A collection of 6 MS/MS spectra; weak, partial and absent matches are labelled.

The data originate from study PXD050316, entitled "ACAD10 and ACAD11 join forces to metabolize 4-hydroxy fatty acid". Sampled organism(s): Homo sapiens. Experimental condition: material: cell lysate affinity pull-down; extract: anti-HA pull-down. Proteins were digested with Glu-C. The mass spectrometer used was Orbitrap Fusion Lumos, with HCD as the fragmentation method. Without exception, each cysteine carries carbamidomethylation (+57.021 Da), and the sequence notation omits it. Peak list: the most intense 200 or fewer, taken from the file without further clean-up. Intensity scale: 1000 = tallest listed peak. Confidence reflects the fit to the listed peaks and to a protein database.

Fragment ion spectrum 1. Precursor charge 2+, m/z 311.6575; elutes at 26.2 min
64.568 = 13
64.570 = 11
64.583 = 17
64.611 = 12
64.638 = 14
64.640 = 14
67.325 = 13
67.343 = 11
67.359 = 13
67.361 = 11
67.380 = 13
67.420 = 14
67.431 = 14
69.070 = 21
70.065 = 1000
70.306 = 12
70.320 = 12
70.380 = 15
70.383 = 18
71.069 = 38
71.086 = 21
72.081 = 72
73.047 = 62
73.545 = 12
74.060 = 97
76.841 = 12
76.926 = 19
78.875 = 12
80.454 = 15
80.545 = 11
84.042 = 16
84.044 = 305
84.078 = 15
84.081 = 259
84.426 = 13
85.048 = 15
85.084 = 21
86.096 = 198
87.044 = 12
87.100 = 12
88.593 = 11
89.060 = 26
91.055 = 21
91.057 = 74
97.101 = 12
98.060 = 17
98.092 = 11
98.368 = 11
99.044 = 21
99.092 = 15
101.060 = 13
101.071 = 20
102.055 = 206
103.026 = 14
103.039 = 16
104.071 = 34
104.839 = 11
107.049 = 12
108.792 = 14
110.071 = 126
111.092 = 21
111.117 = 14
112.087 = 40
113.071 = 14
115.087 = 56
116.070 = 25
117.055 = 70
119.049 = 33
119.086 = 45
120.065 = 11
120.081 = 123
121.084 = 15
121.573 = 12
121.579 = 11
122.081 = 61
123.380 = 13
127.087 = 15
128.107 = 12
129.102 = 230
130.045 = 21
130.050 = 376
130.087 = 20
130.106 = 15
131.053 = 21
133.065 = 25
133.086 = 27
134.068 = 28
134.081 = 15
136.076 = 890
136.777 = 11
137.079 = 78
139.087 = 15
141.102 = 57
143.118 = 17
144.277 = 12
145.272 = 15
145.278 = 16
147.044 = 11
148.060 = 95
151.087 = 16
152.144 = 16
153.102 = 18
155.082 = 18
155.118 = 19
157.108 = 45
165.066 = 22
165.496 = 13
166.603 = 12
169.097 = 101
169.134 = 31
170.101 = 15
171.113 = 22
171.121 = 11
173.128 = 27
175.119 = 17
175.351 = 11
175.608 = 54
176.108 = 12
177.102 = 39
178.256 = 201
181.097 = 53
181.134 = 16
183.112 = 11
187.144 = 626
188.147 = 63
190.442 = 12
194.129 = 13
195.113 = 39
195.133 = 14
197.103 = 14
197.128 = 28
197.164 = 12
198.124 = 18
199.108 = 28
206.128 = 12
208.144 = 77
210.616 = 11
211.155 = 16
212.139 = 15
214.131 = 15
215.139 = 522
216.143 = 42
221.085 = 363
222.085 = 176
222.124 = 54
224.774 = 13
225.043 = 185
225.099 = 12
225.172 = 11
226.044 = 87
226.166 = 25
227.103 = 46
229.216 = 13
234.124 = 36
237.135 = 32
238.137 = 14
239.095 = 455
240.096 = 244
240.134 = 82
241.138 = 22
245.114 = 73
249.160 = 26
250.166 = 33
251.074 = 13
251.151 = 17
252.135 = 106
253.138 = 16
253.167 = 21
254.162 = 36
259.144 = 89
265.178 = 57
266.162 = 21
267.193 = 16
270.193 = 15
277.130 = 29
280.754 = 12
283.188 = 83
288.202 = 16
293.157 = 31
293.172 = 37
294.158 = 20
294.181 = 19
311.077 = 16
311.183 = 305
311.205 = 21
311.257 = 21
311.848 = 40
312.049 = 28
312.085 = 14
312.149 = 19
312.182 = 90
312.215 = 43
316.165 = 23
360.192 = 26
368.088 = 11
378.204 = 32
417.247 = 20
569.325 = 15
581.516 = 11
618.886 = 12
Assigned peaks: no assignments
Suggested sequence: unknown

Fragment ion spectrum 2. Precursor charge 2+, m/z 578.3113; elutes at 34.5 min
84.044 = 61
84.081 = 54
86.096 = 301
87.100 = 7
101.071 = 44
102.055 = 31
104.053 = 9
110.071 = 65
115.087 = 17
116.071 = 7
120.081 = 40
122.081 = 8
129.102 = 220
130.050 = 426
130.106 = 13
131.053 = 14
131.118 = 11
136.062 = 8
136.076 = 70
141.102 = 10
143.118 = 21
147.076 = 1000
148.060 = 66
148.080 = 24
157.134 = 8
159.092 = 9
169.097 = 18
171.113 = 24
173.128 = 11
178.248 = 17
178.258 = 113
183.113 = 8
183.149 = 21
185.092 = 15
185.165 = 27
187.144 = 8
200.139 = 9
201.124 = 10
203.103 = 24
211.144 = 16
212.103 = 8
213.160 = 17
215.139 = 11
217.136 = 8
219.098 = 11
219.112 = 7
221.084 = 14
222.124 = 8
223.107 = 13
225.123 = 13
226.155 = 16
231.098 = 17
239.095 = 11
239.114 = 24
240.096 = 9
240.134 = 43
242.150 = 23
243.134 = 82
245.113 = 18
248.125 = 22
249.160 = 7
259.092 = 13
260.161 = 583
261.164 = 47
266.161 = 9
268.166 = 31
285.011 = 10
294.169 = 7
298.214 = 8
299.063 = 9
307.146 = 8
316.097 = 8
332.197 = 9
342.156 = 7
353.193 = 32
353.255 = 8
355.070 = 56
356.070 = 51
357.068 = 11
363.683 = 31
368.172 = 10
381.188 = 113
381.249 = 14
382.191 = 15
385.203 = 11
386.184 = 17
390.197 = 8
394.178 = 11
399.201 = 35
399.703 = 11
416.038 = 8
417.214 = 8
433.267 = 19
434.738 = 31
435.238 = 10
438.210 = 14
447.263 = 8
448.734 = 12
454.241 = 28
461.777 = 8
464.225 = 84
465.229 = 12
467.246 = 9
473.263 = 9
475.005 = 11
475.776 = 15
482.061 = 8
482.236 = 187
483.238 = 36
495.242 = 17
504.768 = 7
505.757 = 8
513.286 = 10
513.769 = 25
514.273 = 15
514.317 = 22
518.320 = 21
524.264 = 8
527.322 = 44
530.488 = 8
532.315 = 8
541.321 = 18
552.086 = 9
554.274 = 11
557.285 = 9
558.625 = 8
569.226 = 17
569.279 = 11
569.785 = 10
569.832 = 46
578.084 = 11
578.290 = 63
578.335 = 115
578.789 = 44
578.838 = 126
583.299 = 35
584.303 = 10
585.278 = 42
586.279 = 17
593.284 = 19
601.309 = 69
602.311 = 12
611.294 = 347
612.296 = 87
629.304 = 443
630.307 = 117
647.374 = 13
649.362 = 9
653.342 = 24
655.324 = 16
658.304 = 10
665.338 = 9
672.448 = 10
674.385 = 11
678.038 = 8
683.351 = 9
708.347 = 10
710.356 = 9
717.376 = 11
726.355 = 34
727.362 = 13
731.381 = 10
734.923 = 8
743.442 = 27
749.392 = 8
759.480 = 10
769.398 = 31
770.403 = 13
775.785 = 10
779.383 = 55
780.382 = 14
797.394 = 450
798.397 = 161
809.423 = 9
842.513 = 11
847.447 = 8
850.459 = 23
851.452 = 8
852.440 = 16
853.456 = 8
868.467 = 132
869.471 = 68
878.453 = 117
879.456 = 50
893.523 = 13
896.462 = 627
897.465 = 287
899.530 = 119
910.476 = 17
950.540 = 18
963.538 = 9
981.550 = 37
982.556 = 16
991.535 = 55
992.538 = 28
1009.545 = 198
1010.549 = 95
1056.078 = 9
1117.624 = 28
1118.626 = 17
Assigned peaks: no assignments
Suggested sequence: unassigned

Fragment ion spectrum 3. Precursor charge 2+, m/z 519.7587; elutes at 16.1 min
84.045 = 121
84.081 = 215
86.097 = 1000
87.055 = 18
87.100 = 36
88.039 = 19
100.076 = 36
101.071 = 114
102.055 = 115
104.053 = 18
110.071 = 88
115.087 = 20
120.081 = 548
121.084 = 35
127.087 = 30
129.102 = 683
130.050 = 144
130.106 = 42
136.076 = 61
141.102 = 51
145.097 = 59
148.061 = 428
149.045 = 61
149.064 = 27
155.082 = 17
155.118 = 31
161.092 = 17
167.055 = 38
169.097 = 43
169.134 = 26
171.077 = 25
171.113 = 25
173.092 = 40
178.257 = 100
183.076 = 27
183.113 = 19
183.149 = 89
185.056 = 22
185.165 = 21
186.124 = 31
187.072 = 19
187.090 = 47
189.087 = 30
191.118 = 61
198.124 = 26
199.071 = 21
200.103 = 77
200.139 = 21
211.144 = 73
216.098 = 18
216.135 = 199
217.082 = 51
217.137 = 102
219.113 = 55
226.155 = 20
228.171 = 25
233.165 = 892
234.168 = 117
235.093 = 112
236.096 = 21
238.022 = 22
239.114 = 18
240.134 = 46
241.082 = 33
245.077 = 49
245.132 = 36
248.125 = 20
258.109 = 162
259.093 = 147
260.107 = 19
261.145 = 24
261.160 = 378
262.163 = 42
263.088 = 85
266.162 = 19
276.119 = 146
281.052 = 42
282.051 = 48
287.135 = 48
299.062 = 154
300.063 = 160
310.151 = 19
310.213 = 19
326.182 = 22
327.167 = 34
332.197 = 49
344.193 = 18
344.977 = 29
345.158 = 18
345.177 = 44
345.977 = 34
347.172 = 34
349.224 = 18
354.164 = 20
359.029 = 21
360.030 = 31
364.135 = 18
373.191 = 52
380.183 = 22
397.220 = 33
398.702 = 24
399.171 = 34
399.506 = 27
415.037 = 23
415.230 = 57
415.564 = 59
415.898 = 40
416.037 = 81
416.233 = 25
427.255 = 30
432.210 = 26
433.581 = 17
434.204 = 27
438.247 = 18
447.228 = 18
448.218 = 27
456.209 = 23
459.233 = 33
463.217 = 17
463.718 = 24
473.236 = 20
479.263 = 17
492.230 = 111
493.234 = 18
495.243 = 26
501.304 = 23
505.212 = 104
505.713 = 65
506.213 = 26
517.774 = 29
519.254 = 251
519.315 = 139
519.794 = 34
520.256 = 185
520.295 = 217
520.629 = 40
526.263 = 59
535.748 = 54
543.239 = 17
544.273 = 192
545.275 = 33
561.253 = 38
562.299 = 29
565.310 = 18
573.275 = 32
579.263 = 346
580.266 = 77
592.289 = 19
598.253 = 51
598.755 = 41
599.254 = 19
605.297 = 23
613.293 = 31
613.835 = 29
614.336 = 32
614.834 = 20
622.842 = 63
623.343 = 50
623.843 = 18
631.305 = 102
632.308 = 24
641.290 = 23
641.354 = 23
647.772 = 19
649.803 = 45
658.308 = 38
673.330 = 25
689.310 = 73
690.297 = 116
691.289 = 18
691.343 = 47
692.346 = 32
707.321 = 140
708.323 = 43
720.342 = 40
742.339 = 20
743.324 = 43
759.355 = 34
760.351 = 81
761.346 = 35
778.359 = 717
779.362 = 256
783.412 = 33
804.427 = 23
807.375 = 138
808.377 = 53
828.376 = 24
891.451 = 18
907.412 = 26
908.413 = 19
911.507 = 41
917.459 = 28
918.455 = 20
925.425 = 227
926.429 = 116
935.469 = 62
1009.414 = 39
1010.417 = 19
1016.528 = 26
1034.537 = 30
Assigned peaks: y1 +E = 148.06; y2 +S = 235.09; y3 +E = 364.14; y4 +K = 492.23; y5 +S = 579.26; y6 +Q = 707.32; y6^2+ = 354.16; y7 +A = 778.36; y8 +F = 925.43; y8^2+ = 463.22; b2 +IF = 261.16; b3 +A = 332.20; b7 = 804.43; b8 +S = 891.45; y1-H2O = 130.05; y2-H2O = 217.08; y5-H2O = 561.25; y6-H2O = 689.31; y6-NH3 = 690.30; y6-H2O^2+ = 345.16; y7-H2O = 760.35; y8-H2O = 907.41; a2 = 233.17; internal FA-CO = 191.12; internal SK-H2O = 198.12; internal AQ = 200.10; internal QS = 216.10; internal SK = 216.14; internal FA = 219.11; internal AQS = 287.14; internal QSK-H2O = 326.18; internal SKE-H2O = 327.17; internal QSK = 344.19; internal SKE = 345.18; internal FAQ = 347.17; internal AQSK = 415.23; internal SKES = 432.21; internal FAQS = 434.20; internal QSKE = 473.24; imm E-H2O = 84.05; imm K-NH3 = 84.08; imm L/I = 86.10; imm Q = 101.07; imm E = 102.06; imm F = 120.08; imm L/I 13C = 87.10; imm F 13C = 121.08; y1 13C = 149.06; a2 13C = 234.17; y2 13C = 236.10; b2 13C = 262.16; y4 13C = 493.23; y5 13C = 580.27; y6 13C = 708.32; y7 13C = 779.36; y8-H2O 13C = 908.41; y8 13C = 926.43
Suggested sequence: IFAQSKESE
ID confidence: very strong, 98%
PTMs: none
Matched intensity: 52%
Species: Homo sapiens
Order not fixed by the main ion series: none

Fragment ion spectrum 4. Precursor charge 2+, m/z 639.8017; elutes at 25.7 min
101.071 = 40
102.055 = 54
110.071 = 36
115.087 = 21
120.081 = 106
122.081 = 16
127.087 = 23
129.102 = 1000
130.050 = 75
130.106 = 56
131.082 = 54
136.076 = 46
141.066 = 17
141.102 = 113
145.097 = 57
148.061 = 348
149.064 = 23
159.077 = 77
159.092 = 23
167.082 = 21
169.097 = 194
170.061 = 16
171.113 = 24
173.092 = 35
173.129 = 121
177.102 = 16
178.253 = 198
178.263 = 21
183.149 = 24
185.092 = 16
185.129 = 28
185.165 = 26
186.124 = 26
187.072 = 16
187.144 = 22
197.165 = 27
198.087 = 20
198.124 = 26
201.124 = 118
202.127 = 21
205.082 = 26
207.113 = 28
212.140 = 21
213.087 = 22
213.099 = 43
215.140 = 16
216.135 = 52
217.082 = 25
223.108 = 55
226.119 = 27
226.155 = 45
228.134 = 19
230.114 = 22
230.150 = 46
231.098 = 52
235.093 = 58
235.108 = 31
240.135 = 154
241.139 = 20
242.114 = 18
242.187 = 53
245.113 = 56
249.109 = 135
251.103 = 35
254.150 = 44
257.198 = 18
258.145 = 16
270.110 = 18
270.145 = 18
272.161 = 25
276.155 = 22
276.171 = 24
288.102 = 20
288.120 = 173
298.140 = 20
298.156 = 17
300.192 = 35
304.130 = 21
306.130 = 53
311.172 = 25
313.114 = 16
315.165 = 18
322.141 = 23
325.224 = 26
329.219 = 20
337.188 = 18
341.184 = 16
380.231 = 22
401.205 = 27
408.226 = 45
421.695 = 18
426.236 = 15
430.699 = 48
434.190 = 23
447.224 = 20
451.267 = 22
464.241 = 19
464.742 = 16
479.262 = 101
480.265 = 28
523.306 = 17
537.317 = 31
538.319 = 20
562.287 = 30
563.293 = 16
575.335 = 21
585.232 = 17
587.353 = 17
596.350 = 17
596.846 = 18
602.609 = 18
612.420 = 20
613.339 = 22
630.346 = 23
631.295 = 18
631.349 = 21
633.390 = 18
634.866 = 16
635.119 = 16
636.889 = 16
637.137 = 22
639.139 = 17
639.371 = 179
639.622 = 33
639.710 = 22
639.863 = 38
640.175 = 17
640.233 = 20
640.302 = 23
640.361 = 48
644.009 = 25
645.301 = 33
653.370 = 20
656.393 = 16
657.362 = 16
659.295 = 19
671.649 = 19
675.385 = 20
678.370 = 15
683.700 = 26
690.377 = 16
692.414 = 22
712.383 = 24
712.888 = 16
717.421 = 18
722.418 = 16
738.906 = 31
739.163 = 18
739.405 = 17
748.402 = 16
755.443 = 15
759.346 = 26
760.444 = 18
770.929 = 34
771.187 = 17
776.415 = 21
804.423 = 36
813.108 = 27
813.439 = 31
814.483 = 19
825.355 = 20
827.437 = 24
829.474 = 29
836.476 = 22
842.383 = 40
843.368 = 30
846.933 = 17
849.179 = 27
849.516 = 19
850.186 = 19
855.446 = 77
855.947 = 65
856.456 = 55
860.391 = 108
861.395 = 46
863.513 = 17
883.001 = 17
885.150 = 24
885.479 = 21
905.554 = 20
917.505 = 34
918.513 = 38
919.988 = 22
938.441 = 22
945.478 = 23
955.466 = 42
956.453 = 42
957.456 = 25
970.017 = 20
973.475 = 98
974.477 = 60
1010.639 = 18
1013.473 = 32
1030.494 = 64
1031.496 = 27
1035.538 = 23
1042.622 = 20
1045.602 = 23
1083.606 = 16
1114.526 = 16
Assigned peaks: y1 +E = 148.06; y2 +T = 249.11; y3 +G = 306.13; b5 = 645.30; b6 +N = 759.35; b7 +T = 860.39; b7^2+ = 430.70; b8 +L = 973.48; b9 +G = 1030.49; y1-H2O = 130.05; y2-H2O = 231.10; y3-H2O = 288.12; y4-H2O = 401.21; b2-NH3 = 298.16; b7-H2O = 842.38; b7-NH3 = 843.37; b7-H2O^2+ = 421.70; b8-H2O = 955.47; b8-NH3 = 956.45; b9-NH3 = 1013.47; b10-NH3 = 1114.53; a8 = 945.48; p-NH3^2+ = 631.30; internal TLG-H2O = 254.15; internal TLG = 272.16; imm E = 102.06; imm W = 159.09; y1 13C = 149.06; b7 13C = 861.40; b8-NH3 13C = 957.46; b8 13C = 974.48; b9 13C = 1031.50
Suggested sequence: KWNTDNTLGTE
ID confidence: very strong, 98%
PTMs: none
Matched intensity: 23%
Order not fixed by the main ion series: K1-D5

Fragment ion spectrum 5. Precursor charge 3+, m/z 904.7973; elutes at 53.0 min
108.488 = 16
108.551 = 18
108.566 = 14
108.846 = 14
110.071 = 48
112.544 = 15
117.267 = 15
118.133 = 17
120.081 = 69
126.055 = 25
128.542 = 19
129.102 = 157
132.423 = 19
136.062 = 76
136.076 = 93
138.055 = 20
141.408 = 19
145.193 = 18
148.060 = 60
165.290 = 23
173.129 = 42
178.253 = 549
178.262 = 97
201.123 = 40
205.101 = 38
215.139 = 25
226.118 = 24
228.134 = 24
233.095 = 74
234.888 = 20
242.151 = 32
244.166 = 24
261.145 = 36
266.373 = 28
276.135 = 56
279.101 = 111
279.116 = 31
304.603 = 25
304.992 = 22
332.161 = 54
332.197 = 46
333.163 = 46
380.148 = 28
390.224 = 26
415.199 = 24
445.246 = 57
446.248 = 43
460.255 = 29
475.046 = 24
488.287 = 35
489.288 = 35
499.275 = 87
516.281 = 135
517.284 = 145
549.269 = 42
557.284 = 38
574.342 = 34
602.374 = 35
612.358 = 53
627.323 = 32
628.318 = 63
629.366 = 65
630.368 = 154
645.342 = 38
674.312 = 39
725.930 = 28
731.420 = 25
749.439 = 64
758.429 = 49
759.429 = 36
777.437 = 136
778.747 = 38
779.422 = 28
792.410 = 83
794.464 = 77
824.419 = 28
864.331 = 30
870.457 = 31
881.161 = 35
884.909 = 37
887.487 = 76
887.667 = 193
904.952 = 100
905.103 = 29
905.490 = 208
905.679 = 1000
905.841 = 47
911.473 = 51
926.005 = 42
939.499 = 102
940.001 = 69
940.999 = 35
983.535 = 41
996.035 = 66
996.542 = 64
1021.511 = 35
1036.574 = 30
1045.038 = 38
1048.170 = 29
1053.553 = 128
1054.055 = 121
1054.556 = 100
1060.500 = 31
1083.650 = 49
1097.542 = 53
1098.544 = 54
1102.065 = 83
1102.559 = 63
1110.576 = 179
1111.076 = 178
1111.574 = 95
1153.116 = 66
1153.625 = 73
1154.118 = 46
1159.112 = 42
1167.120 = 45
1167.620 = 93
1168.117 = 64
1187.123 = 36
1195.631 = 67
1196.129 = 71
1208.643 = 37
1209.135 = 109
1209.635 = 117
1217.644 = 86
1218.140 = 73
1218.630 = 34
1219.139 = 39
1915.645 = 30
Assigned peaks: y1 +E = 148.06; y2 +M = 279.10; y3 +T = 380.15; b8 = 911.47; b10^2+ +AD = 549.27; b17^2+ = 939.50; b18^2+ +L = 996.04; b19^2+ +D = 1053.55; b20^2+ +N = 1110.58; b21^2+ +L = 1167.12; b22^2+ +T = 1217.64; b7-NH3 = 779.42; b19-NH3^2+ = 1045.04; b20-NH3^2+ = 1102.07; b22-H2O^2+ = 1208.64; b22-NH3^2+ = 1209.14; b17^2+ 13C = 940.00; b18^2+ 13C = 996.54; b19^2+ 13C = 1054.06; b19^2+ 13C2 = 1054.56; b20-NH3^2+ 13C = 1102.56; b20^2+ 13C = 1111.08; b20^2+ 13C2 = 1111.57; b21^2+ 13C = 1167.62; b21^2+ 13C2 = 1168.12; b22-NH3^2+ 13C = 1209.64; b22^2+ 13C = 1218.14
Suggested sequence: QNLRQGVDADINGLRQVLDNLTME
ID confidence: strong, 90%
PTMs: none
Matched intensity: 26%
Species: Homo sapiens
Order not fixed by the main ion series: Q1-D8, A9-D10, I11-V17

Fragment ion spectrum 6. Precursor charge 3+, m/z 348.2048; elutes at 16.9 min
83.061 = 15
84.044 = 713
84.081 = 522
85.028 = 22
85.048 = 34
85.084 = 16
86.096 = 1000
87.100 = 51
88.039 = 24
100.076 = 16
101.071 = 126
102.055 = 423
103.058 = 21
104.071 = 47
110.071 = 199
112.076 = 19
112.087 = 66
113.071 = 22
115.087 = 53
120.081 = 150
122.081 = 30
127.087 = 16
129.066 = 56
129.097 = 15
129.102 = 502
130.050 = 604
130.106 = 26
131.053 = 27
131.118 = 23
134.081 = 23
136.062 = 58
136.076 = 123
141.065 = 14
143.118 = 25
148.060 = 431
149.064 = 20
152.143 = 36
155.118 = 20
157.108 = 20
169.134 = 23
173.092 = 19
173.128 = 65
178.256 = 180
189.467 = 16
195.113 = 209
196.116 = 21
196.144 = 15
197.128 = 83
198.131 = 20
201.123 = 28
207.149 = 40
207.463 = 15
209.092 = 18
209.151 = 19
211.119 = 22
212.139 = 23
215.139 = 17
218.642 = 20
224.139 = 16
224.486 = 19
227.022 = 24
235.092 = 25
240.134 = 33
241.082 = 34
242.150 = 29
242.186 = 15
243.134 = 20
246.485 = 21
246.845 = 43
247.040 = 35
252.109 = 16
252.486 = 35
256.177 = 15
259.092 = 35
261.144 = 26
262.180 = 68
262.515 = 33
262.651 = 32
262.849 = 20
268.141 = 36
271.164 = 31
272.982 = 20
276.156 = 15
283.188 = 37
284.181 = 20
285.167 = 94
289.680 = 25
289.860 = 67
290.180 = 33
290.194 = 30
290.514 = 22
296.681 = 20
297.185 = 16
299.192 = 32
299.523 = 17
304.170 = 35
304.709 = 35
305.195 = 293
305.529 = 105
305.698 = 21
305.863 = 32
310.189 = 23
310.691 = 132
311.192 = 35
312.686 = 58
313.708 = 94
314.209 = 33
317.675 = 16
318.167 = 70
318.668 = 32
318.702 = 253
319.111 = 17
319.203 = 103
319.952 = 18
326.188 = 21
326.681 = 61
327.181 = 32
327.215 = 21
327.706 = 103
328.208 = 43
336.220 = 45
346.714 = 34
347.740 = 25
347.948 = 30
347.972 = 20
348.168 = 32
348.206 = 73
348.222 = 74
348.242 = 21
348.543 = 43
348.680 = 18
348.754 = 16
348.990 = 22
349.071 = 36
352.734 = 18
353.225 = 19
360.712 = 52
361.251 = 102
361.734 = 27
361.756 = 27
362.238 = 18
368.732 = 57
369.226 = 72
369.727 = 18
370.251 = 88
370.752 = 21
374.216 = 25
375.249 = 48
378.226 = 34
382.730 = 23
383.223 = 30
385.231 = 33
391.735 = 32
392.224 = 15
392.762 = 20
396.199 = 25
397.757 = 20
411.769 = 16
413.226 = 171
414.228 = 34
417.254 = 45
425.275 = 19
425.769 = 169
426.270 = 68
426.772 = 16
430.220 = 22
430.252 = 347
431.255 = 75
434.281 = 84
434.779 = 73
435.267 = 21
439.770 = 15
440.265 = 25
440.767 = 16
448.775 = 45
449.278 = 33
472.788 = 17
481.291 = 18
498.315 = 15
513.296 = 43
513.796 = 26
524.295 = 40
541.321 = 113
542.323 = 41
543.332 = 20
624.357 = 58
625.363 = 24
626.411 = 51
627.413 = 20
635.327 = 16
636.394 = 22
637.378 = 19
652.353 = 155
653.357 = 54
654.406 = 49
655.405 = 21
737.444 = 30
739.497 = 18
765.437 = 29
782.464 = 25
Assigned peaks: y1 +E = 148.06; y2 +L = 261.14; b2 +GA = 129.07; b3 +R = 285.17; b4 +Q = 413.23; b5 +K = 541.32; b5^2+ = 271.16; b6 +L = 654.41; b6^2+ = 327.71; b7 +Q = 782.46; b7^2+ = 391.74; y1-H2O = 130.05; y2-H2O = 243.13; b3-NH3 = 268.14; b3-H2O^2+ = 134.08; b4-NH3 = 396.20; b5-NH3 = 524.30; b5-NH3^2+ = 262.65; b6-H2O = 636.39; b6-NH3 = 637.38; b6-H2O^2+ = 318.70; b7-NH3 = 765.44; b7-H2O^2+ = 382.73; b7-NH3^2+ = 383.22; a2 = 101.07; a4 = 385.23; a6 = 626.41; p^3+ = 348.21; imm E-H2O = 84.04; imm K-NH3 = 84.08; imm L/I = 86.10; imm E = 102.06; imm R-NH3 = 112.09; imm E-H2O 13C = 85.05; imm K-NH3 13C = 85.08; imm L/I 13C = 87.10; imm E 13C = 103.06; y1-H2O 13C = 131.05; y1 13C = 149.06; b6-H2O^2+ 13C = 319.20; b6^2+ 13C = 328.21; p^3+ 13C = 348.54; b4 13C = 414.23; b5 13C = 542.32; a6 13C = 627.41; b6 13C = 655.41
Suggested sequence: GARQKLQLE
ID confidence: very strong, 98%
PTMs: none
Matched intensity: 45%
Order not fixed by the main ion series: G1-A2